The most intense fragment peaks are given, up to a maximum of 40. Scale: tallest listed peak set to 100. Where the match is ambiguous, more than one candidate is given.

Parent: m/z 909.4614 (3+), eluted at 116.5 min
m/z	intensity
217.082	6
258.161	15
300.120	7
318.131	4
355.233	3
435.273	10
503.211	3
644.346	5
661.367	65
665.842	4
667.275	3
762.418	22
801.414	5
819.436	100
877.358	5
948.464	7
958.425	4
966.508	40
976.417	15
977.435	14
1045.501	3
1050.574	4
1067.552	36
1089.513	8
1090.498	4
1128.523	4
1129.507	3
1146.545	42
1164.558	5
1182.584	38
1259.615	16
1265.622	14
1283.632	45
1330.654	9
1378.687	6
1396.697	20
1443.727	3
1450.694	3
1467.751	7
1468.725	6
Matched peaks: {"y(3)+": 435.273, "y(5)+": 661.367, "y(6)+": 762.418, "y(7)+": 819.436, "y(8)+": 966.508, "y(9)+": 1067.552, "y(10)+": 1182.584, "y(11)+": 1283.632, "y(12)+": 1396.697, "y(13)+": 1467.751, "b(4)+": 503.211, "b(8)+": 877.358, "b(9)+": 976.417, "b(10)+": 1089.513, "b(11)+": 1146.545, "b(12)+": 1259.615, "b(13)+": 1330.654, "b(14)+": 1443.727, "y(5)-NH3+": 644.346, "y(7)-H2O+": 801.414, "y(10)-H2O+": 1164.558, "y(11)-H2O+": 1265.622, "y(12)-H2O+": 1378.687, "y(13)-NH3+": 1450.694, "b(9)-H2O+": 958.425, "b(11)-H2O+": 1128.523, "a(2)+": 258.161, "int(TD)": 217.082, "int(TDT-H2O)": 300.120, "int(TDT)": 318.131, "int(LGIA)": 355.233}
Interpretation: WVGC(+57.02)YGPGVLGIALTDTFGTPEFLR, probability 99%
Calculated mass: 2725.3574 Da
Backbone bonds with an ion: 15 of 24
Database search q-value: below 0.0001
From protein: nicotinate phosphoribosyltransferase (SMACR_01330, A0A8S8ZW58)
Location: 261-285
Protein's organism: Sordaria macrospora
Measured neutral mass: 2725.362 Da
Order taken from the database: W1-C4, Y5-G8, P21-E22, F23-R25

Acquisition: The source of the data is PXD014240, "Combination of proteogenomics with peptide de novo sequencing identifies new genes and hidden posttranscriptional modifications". The origin of the sample is Sordaria macrospora. Proteins were proteolysed with trypsin.